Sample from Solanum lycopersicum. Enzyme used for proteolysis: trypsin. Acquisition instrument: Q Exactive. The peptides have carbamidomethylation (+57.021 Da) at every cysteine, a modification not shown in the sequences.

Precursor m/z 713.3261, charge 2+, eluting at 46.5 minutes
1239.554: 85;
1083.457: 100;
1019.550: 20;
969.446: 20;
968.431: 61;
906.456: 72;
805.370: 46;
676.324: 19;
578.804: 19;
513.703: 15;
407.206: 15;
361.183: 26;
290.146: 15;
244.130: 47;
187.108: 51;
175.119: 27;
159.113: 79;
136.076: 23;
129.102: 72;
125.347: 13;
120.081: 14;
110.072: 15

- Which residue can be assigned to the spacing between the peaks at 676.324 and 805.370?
  The gap equals 129.046 and corresponds to glutamate (E), which has a residue mass of 129.043.

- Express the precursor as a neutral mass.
  1424.638 Da; that is (m/z − 1.00728) times 2.

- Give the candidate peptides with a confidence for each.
  SVGVDYEVTDGER, probability 99%

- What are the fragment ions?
  immonium Y 136.076, a2 159.113, y1 175.119, b2 187.108, b3 244.130, y3 361.183, y6 676.324, y7 805.370, y8 968.431, y9 1083.457, y11 1239.554

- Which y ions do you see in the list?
  y1, y3, y6, y7, y8, y9 and y11.

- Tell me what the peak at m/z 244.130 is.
  mz=244.130; ion=b3; description=the first 3 residues (SVG), charge 1+

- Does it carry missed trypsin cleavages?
  No missed sites.